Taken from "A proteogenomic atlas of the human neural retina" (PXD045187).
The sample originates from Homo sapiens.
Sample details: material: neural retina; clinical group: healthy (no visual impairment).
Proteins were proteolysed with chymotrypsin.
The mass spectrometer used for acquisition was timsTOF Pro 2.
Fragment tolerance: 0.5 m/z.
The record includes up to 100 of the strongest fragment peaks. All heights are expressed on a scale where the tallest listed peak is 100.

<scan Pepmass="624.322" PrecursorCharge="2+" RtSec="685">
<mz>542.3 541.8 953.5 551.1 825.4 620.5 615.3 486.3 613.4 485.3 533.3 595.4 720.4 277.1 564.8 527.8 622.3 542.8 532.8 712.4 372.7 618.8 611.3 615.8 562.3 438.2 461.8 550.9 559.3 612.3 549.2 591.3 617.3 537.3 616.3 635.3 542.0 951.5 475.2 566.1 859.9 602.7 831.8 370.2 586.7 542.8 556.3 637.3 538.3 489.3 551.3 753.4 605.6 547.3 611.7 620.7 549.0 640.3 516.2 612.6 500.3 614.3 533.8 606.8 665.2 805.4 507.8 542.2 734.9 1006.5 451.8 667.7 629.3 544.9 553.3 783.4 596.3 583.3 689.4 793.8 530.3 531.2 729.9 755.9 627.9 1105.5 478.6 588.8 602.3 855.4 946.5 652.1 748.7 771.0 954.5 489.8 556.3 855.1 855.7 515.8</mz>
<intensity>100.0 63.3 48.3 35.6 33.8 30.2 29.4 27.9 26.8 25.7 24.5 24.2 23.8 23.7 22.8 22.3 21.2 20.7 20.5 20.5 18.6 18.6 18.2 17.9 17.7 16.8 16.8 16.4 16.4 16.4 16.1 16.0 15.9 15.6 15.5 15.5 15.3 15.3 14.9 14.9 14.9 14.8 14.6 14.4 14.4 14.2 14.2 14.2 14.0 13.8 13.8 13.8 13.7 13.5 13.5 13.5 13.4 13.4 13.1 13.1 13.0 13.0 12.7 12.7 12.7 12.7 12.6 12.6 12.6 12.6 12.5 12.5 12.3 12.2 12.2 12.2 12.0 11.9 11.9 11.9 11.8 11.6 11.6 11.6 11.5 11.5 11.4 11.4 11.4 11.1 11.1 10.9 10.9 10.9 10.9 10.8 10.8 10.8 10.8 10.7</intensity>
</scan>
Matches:
1. AAVSRQPDKEF - 0.99
Modifications: none
Chemical formula: C54H86N16O18
Matched intensity: 18%
Taxon: Homo sapiens
Precursor neutral mass: 1246.629 Da
Explained peaks:
y5	635.3
y8	1006.5
y9	1105.5
b5	485.3
b6	613.4
b8	825.4
b9	953.5
b10++	541.8
b6-H2O	595.4
parent-H2O++	615.3
b6 isotope	614.3
b9 isotope	954.5